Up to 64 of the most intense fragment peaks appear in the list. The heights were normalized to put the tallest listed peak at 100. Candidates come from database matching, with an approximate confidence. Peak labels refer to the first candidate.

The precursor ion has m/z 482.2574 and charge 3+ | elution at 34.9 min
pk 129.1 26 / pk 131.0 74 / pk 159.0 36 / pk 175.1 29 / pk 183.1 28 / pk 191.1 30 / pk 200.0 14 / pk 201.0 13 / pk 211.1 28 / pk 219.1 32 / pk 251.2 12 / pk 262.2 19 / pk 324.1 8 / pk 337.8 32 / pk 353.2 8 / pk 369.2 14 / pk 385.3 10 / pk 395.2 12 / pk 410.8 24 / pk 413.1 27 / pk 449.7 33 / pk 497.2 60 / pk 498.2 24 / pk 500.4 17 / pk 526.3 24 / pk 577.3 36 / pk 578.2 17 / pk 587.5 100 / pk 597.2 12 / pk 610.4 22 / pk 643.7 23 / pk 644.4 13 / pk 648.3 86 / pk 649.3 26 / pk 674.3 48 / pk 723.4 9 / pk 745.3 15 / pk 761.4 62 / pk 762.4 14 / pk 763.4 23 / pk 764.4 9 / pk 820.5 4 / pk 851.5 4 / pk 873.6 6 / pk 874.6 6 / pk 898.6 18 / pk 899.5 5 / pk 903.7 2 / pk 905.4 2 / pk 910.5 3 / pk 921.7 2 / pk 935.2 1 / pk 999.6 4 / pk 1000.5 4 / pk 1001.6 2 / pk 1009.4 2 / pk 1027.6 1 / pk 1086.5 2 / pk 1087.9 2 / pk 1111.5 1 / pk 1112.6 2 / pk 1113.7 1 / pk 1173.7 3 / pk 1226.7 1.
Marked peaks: [(175.1, "y1+ +R"), (577.3, "y5+"), (648.3, "y6+ +A"), (761.4, "y7+ +I"), (898.6, "y8+ +H"), (449.7, "y8++"), (999.6, "y9+ +T"), (500.4, "y9++"), (1086.5, "y10+ +S"), (1173.7, "y11+ +S"), (587.5, "y11++"), (643.7, "y12++ +I"), (159.0, "b2+ +SA"), (131.0, "a2+"), (526.3, "b11-H2O++ or b11-NH3++"), (578.2, "y5+ 13C"), (649.3, "y6+ 13C"), (762.4, "y7+ 13C"), (899.5, "y8+ 13C")]
Leading candidate: SAISSTHIAVTMAR (confidence 0.99)
Chemical formula: C60H105N19O20S
Theoretical neutral mass: 1443.7504 Da
Error: -0.0 ppm
Explained intensity: 50%
Backbone bonds with an ion: 9 of 13
Protein match: Neurocan core protein (Ncan, P55066)
Protein positions: 845-858
Order not shown by the fragments: S1-A2, V10-A13

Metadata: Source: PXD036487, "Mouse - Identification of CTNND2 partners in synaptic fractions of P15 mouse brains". Origin (species): Mus musculus. The study seeks binding partners of the synaptic protein CTNND2 (delta-catenin) in developing synapses. Synaptic membrane fractions from postnatal day 15 mouse brains were immunoprecipitated with an anti-CTNND2 antibody or control rabbit IgG, and the bound proteins were identified by LC-MS/MS. Experimental condition: strain: Swiss; material: brain synaptic membrane fraction; time: postnatal day 15. Protein cleavage by trypsin. How were the spectra acquired? On Orbitrap Fusion, using HCD. Expect fragment mass errors of up to 0.5 m/z.